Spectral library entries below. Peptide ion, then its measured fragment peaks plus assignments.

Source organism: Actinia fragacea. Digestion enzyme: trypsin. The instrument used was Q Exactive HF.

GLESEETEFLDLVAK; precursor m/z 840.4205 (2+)
102.055 33 imm. E
108.634 6
120.080 7 imm. F
129.102 8 y1-H2O
139.137 6
140.282 7
143.117 100 a2
147.112 18 y1
162.382 7
162.792 6
171.112 82 b2
189.086 9 internal-ES-CO
199.071 16 internal-ES-H2O
211.089 19
212.582 5
217.081 15 internal-ES
218.149 27 y2
243.133 8 internal-LE
259.091 13 internal-EE
300.154 18 b3
317.217 23 y3
328.112 14 internal-ESE-H2O
346.123 9 internal-ESE
355.544 6
369.173 13 b4-H2O
376.185 6 internal-FLD
378.163 7 internal-TEF
385.135 10
387.183 7 b4
420.910 6
430.301 19 y4
545.327 27 y5
558.202 8
658.409 23 y6
676.535 6
717.376 8
805.473 33 y7
871.447 9
934.521 28 y8
1035.565 52 y9
1146.596 10 y10-H2O
1164.611 46 y10
1293.652 22 y11
1380.686 49 y12
1509.717 14 y13
Certainty: very high

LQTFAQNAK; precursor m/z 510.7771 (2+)
101.071 12 imm. Q
102.055 13
110.071 25
115.050 10
120.081 100 imm. F
129.066 7
129.102 66 y1-H2O
130.086 33 y1-NH3
131.081 13
131.118 13
132.081 10
133.060 8
136.075 7
147.112 67 y1
158.092 5
159.076 9
159.091 5
168.076 7
169.133 9
175.119 19
187.086 10
191.117 11
197.128 7
211.263 6
215.139 7
225.123 7 b2-NH3
227.113 7
233.164 11
242.149 11 b2
246.123 21
251.150 6
262.139 9
266.113 7
269.106 12
272.171 9
276.170 5
294.181 37
305.160 6
305.177 8
314.181 7 y3-H2O
332.193 6 y3
337.186 13
398.250 7
447.234 76
493.225 14
499.297 6
502.244 13
516.324 7
531.287 18 y5
532.306 8
627.356 43
630.371 5
640.292 18
658.366 5
678.355 7 y6
698.429 39
726.423 45
732.420 7
760.393 9
779.404 19 y7
836.412 6
845.498 20
873.491 17
890.435 5 y8-NH3
Certainty: very high